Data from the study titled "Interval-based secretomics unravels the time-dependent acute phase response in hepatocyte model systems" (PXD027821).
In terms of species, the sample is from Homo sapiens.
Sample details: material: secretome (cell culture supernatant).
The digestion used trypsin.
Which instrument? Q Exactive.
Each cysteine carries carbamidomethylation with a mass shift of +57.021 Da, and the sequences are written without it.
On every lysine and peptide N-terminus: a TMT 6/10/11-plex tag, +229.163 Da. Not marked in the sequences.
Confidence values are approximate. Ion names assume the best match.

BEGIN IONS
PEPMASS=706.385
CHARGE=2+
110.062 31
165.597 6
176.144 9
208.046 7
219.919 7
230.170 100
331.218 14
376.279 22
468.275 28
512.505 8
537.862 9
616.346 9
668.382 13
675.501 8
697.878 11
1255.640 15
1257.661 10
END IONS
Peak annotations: 376.279 [y1] | 668.382 [y3] | 331.218 [b1] | 468.275 [b2] | 697.878 [precursor-17^2] | 230.170 [cleaved tag]
Top candidate: THFEYEK
Probability correct: 0.95
Other possibilities: -
Modifications: only the fixed ones
Formula: C60[13C]8H100N12[15N]2O18
Intensity explained: 61%
Source protein: Tight junction protein 1 (TJP1, Q07157)
Location: 523-529
Species: Homo sapiens
Measured neutral mass: 1410.755 Da
Order taken from the database: F3-E4, Y5-E6